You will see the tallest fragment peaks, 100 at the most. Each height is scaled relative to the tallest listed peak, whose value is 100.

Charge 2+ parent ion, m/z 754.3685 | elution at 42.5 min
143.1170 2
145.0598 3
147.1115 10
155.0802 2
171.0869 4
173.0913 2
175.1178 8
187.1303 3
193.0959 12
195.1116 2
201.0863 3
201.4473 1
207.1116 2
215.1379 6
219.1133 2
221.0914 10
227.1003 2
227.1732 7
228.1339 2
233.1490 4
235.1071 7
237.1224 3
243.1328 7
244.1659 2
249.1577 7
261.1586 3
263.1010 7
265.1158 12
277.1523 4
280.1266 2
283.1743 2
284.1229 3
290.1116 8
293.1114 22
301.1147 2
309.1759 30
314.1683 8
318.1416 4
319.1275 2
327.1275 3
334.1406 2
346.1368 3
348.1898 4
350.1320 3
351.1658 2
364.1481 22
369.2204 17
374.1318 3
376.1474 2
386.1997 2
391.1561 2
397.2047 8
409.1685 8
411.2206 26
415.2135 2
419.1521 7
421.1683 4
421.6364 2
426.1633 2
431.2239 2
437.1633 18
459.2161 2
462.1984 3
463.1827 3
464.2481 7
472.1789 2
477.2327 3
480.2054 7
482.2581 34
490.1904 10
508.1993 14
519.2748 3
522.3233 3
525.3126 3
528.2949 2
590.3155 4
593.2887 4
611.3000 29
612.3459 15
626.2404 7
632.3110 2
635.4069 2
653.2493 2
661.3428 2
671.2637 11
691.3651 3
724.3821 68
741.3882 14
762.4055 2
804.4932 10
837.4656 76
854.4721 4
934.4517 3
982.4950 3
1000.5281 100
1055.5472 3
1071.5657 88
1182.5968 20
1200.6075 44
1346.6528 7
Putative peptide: SGYEAYILEATYK
Chance of being right: 0.99
Alternatives: none
Modifications: none
Precursor error: -1.2 ppm
Share of listed intensity explained: 77%
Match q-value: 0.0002
Neutral mass: 1506.722 Da
Fragment ions: {"b2": 145.0598, "y1": 147.1115, "internal AT-H2O": 155.0802, "internal AT": 173.0913, "internal GY-CO": 193.0959, "internal EA": 201.0863, "internal AY-CO": 207.1116, "internal LE-CO": 215.1379, "internal GY": 221.0914, "internal IL": 227.1732, "internal AY": 235.1071, "internal TY-CO": 237.1224, "internal LE": 243.1328, "internal YI-CO": 249.1577, "internal TY": 265.1158, "internal YI": 277.1523, "a3": 280.1266, "b3-H2O": 290.1116, "internal YE": 293.1114, "internal LEA": 314.1683, "internal YEA-H2O": 346.1368, "internal AYI": 348.1898, "internal GYE": 350.1320, "internal YEA": 364.1481, "a4": 409.1685, "y3": 411.2206, "internal LEAT": 415.2135, "b4-H2O": 419.1521, "internal GYEA": 421.1683, "b4": 437.1633, "y4-H2O": 464.2481, "internal EAYI": 477.2327, "a5": 480.2054, "y4": 482.2581, "b5-H2O": 490.1904, "b5": 508.1993, "internal YILE": 519.2748, "y5-H2O": 593.2887, "y5": 611.3000, "b6-H2O": 653.2493, "b6": 671.2637, "y6": 724.3821, "y7": 837.4656, "y8": 1000.5281, "y9": 1071.5657, "y10-H2O": 1182.5968, "y10": 1200.6075, "y11-NH3": 1346.6528}

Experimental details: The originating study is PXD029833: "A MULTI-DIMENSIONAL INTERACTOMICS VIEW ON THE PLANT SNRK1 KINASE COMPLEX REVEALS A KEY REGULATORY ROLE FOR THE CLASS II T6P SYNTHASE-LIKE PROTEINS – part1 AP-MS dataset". Sample species: Arabidopsis thaliana. GSrhino tag affinity purification on IgG magnetic beads from total protein extracts (some with DSP cross-linking or digitonin, or TAP), on-bead or in-solution Trypsin/Lys-C digestion, label-free LC-MS/MS on LTQ Orbitrap Velos or Q Exactive. The proteins had been digested by trypsin.